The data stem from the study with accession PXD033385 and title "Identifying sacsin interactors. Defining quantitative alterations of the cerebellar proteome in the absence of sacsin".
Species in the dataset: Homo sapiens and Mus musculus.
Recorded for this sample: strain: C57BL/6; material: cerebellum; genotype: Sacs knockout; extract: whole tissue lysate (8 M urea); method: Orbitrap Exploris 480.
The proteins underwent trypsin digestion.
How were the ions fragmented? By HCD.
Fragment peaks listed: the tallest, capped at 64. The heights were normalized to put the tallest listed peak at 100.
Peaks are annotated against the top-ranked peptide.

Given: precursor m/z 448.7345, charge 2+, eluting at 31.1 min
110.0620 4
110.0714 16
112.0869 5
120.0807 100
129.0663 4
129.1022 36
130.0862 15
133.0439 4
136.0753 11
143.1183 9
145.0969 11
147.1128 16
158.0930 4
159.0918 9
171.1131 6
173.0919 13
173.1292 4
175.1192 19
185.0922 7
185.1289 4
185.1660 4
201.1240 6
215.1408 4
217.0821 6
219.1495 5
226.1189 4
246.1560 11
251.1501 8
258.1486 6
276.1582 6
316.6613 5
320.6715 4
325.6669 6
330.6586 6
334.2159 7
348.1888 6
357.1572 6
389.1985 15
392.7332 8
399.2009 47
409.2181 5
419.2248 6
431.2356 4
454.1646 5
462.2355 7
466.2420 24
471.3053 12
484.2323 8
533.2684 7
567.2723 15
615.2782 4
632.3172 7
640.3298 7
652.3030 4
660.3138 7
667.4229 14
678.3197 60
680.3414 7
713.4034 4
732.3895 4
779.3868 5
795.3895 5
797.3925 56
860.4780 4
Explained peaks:
mz,ion
112.0869,R-NH3 immonium
120.0807,F immonium
158.0930,y1-NH3
175.1192,y1
219.1495,a2
316.6613,y6-H2O++
325.6669,y6++
348.1888,b3
399.2009,y7++
409.2181,y3
431.2356,b4
466.2420,y4
632.3172,y6-H2O
779.3868,y7-H2O
797.3925,y7
Top hit: VFTT[Dehydrated]GFSR (medium, 65%); else VFT[Dehydrated]TGFSR (very low, 25%)
Positional isomers that this scan does not fully resolve.
Measured neutral mass: 895.454 Da